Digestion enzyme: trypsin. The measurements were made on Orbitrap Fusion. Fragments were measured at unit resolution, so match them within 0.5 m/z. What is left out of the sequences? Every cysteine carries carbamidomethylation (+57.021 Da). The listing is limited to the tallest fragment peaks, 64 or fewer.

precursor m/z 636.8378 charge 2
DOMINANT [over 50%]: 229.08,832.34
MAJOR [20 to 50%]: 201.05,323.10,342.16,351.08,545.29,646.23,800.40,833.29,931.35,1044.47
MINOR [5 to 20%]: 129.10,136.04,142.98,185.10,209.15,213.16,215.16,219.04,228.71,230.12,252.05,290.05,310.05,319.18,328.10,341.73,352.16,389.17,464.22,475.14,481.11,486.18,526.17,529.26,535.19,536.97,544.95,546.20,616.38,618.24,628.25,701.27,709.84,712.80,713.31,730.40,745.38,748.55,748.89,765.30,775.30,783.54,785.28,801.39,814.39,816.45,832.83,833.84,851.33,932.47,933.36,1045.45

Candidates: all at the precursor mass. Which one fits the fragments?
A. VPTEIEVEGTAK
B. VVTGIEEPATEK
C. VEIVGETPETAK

Option C. Matched b and y ions by option: 1 for A, 1 for B and 9 for C.

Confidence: 99%
Ion assignments:
| m/z | ion |
|---|---|
| 319.18 | y3 |
| 545.29 | y5 |
| 646.23 | y6 |
| 775.30 | y7 |
| 832.34 | y8 |
| 931.35 | y9 |
| 1044.47 | y10 |
| 229.08 | b2 |
| 342.16 | b3 |
| 129.10 | y1-H2O |
| 201.05 | a2 or y2-NH3 |
| 546.20 | y5 13C |
| 932.47 | y9 13C |
| 1045.45 | y10 13C |